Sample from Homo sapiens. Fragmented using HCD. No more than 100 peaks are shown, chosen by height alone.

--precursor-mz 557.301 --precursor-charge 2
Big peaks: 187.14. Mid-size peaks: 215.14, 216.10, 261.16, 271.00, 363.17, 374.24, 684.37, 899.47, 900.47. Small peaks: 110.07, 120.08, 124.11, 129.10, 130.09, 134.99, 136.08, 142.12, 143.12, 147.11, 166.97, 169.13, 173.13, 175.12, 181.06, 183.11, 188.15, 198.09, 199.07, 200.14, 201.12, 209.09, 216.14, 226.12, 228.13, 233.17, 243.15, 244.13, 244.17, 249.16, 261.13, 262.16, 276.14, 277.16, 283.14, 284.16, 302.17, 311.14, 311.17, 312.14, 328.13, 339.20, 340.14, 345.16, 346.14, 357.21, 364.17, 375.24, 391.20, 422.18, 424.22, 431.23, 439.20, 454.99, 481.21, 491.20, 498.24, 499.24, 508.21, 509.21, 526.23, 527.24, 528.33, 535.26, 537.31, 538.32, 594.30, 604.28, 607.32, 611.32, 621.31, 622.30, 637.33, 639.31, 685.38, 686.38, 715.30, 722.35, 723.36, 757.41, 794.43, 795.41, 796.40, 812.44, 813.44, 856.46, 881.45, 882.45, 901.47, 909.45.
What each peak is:
* 187.14 = a2
* 899.47 = y7
* 261.16 = y2
* 900.47 = y7 isotope
* 684.37 = y5
* 215.14 = b2
* 374.24 = y3
* 216.10 = internal-SQ
* 363.17 = internal-SQF
* 537.31 = y4
* 129.10 = y1-H2O
* 188.15 = a2 isotope
* 526.23 = internal-SQFY
* 685.38 = y5 isotope
* 311.14 = internal-FY
* 147.11 = y1
* 283.14 = internal-FY-CO
* 120.08 = imm. F
* 244.13 = y2-NH3
* 136.08 = imm. Y
* 795.41 = y6-NH3
* 130.09 = y1-NH3
* 901.47 = y7 2nd isotope
* 243.15 = y2-H2O
* 882.45 = y7-NH3
* 375.24 = y3 isotope
* 249.16 = internal-YI-CO
* 345.16 = internal-SQF-H2O
* 527.24 = internal-SQFY isotope
* 796.40 = y6-NH3 isotope
* 262.16 = y2 isotope
* 284.16 = b3-H2O
* 439.20 = internal-QFY
* 277.16 = internal-YI
* 312.14 = internal-FY isotope
* 216.14 = b2 isotope
* 302.17 = b3
* 424.22 = internal-FYI
* 364.17 = internal-SQF isotope
* 276.14 = internal-QF
* 201.12 = internal-LS
* 228.13 = internal-IN
* 198.09 = internal-SQ-H2O
* 391.20 = internal-YIN
* 357.21 = y3-NH3
* 722.35 = b6-H2O
* 183.11 = internal-LS-H2O
* 881.45 = y7-H2O
* 200.14 = internal-IN-CO
* 723.36 = b6-H2O isotope
* 686.38 = y5 2nd isotope
* 173.13 = internal-LS-CO
Sequence: TLSQFYINK, probability 99%
Modifications: none
Matched intensity: 78%
Bond coverage: 7 of 8
Residues the ladder does not order: T1-L2